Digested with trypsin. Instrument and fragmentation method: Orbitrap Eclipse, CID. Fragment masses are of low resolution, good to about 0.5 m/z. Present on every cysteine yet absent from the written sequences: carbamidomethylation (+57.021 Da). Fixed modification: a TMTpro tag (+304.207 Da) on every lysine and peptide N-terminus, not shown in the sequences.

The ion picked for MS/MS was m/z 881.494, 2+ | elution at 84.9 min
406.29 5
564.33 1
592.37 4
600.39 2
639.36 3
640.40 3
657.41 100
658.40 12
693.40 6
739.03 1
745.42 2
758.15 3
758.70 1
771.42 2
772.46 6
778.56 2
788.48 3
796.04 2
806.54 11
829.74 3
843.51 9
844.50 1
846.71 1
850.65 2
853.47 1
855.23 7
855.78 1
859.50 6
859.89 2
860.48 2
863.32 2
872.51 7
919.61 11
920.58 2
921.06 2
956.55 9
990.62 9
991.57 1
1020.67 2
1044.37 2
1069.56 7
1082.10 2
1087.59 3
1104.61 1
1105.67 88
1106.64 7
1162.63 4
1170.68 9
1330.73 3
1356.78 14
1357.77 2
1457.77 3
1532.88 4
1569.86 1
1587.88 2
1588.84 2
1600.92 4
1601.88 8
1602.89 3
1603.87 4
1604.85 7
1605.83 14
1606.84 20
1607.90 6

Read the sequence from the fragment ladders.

A precursor at m/z 881.494 with charge 2+ means a neutral mass of 1760.973 Da.

From a start of water plus a proton (19.018), the y ions read from the C-terminal end:
y? 600.39: +581.37 = a stretch that the mass alone does not identify
y? 657.41: +57.02 = G
y? 772.46: +115.05 = D
y? 843.51: +71.05 = A
y? 956.55: +113.04 = L/I
y? 1069.56: +113.01 = L/I
y? 1170.68: +101.12 = T
y? 1356.78: +186.10 = W
Interval from the last y ion to the full peptide (MH+): 405.20 = T with the terminal +304.21

b-ion series, N-terminus onward, starting at 1.007 (a proton):
b1 406.29: +405.28 = T with the terminal +304.21
b2 592.37: +186.08 = W
b3 693.40: +101.03 = T
b4 806.54: +113.14 = L/I
b5 919.61: +113.07 = L/I
b6 990.62: +71.01 = A
b7 1105.67: +115.05 = D
b8 1162.63: +56.96 = G
b10 1330.73: +168.10 = a mass that would fit A + P
b? 1587.88: +257.15 = a mass that would fit A + W, or C(+57.02) + P, or E + Q, or R + T
(MH+ - H2O) less the final b ion: 156.09 = R

Combined: TWTLLADG[168.10][257.15]R. These steps give only the mass of each gap. Read L as L or I.

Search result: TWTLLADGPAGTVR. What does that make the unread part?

PA accounts for the 168.10 gap (calc. 168.090).
GTV accounts for the 257.15 gap (calc. 257.138).
Whole peptide: calculated 1760.975 Da, measured 1760.973.

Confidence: 99%
Annotated peaks: 657.41 is y7+, 1105.67 is b7+, 1356.78 is y13+, 658.40 is y7+ isotope, 806.54 is b4+, 919.61 is b5+, 843.51 is y9+, 990.62 is b6+, 956.55 is y10+, 1170.68 is y12+, 1106.64 is b7+ isotope, 872.51 is precursor-H2O++, 1069.56 is y11+, 693.40 is b3+, 772.46 is y8+, 406.29 is b1+, 592.37 is b2+, 1162.63 is b8+, 639.36 is y7-H2O+, 1087.59 is b7-H2O+, 1330.73 is b10+, 788.48 is b4-H2O+, 1357.77 is y13+ isotope, 920.58 is b5+ isotope, 1587.88 is b13+, 600.39 is y6+, 1588.84 is b13+ isotope, 844.50 is y9+ isotope, 1569.86 is b13-H2O+, 991.57 is b6+ isotope